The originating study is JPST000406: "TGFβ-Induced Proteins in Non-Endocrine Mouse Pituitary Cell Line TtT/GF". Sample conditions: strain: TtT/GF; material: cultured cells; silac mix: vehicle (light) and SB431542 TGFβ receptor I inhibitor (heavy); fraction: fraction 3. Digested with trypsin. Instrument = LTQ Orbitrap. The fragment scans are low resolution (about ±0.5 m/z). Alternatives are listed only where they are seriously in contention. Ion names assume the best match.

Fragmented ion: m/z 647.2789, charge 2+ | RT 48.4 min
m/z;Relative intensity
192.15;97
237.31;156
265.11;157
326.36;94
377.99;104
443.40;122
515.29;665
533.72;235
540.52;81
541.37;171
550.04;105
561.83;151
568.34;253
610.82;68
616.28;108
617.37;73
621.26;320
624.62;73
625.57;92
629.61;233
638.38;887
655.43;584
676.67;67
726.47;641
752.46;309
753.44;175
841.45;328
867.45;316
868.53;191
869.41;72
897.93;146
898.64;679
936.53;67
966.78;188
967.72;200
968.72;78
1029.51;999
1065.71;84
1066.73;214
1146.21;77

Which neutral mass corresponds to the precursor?
1292.543 Da, calculated as (m/z − 1.00728) × 2.

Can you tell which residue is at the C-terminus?
Residue: arginine (R).

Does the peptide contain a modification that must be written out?
Yes, the peptide has a heavy SILAC label on R11.

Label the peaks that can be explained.
y3 +FDR[Label:13C(6)] (443.40), y5 +PD (655.43), y6 +A (726.47), y7 +D (841.45), y8 +G (898.64), y9 +M (1029.51), y9++ (515.29), b2 +YT (265.11), b5 +MGD (568.34), y4-NH3 (541.37), b6-H2O (621.26), a2 (237.31), p-H2O++ (638.38)

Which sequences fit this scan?
YTMGDAPDFDR[Label:13C(6)] (prob. 99%)

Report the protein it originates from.
Glutathione S-transferase Mu 1 (Gstm1, P10649), residues 33 to 43; it is shared, with other genes numbering 1.

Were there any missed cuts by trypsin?
Missed sites: 0.